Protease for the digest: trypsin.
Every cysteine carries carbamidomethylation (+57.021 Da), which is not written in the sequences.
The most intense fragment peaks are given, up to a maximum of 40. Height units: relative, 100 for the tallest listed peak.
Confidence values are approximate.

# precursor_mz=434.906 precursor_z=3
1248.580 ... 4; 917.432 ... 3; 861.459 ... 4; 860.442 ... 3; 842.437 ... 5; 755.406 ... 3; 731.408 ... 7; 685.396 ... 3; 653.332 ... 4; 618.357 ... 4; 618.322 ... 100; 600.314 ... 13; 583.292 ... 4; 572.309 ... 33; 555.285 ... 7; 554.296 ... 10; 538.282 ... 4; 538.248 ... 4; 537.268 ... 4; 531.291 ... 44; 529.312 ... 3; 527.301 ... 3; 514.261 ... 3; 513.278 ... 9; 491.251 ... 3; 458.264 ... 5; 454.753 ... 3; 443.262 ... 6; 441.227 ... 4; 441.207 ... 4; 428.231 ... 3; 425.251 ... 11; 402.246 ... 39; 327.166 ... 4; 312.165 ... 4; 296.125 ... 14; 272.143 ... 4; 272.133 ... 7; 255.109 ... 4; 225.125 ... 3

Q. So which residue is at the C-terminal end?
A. R (arginine).

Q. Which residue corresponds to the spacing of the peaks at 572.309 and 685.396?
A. Observed 113.087, residue mass 113.084, matched to leucine or isoleucine (L/I).

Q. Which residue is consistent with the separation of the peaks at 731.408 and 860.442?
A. A difference of 129.034 is observed; it matches glutamate (E), residue mass 129.043.

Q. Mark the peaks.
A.
402.25	y3 +LNR
531.29	y4 +E
618.32	y5 +S
731.41	y6 +I
860.44	y7 +E
443.26	b4
572.31	b5 +E
685.40	b6 +I
272.13	y2-NH3
513.28	y4-H2O
514.26	y4-NH3
600.31	y5-H2O
842.44	y7-H2O
312.17	b3-H2O
425.25	b4-H2O
554.30	b5-H2O
555.29	b5-NH3
755.41	b7-NH3
458.26	internal-SKIE

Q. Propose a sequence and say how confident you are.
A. NSKIEISELNR 99%

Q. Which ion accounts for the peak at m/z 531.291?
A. m/z 531.291 represents y4, namely the last 4 residues (ELNR), charge 1+.